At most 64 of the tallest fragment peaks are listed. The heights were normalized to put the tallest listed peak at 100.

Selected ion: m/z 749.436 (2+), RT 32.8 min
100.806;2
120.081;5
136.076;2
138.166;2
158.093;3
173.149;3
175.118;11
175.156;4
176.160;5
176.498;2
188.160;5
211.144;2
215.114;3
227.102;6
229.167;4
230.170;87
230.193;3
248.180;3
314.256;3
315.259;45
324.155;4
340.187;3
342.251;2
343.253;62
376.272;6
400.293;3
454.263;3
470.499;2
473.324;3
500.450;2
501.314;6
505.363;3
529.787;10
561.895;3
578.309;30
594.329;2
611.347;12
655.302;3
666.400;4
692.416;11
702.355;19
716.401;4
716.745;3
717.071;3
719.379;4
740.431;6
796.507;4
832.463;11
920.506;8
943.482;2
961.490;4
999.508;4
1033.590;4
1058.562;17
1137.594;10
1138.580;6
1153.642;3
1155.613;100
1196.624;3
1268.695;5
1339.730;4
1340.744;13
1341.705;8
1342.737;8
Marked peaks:
* 175.12 = y1 +R
* 501.31 = y5
* 719.38 = y6 +W(diox)
* 832.46 = y7 +L
* 1058.56 = y9 +PE
* 529.79 = y9^2
* 1155.61 = y10 +P
* 578.31 = y10^2
* 343.25 = b1 +(tmt)-L
* 666.40 = b4 +PPE
* 1153.64 = b8
* 158.09 = y1-NH3
* 215.11 = y2-NH3
* 702.36 = y6-NH3
* 1137.59 = y10-H2O
* 1138.58 = y10-NH3
* 315.26 = a1
* 740.43 = precursor-H2O^2
* 227.10 = internal PE
* 324.16 = internal PPE
* 340.19 = internal PEL
* 655.30 = internal PPELW(diox)
* 230.17 = cleaved tag
Suggested sequence: (tmt)-LPPELW(diox)GVLGR (confidence 0.90)
Source protein: Calpain small subunit (O42134) | Protein positions: 151-161 | Order taken from the database: P3-E4, G7-V8, L9-G10

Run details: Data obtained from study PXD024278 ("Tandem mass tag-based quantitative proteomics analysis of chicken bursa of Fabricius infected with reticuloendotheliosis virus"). Sample source (organism): Gallus gallus. Experimental condition: strain: specific-pathogen-free chicken; material: bursa of Fabricius; fraction: 5. The digesting enzyme was trypsin. Recorded with HCD fragmentation (instrument: Q Exactive Plus).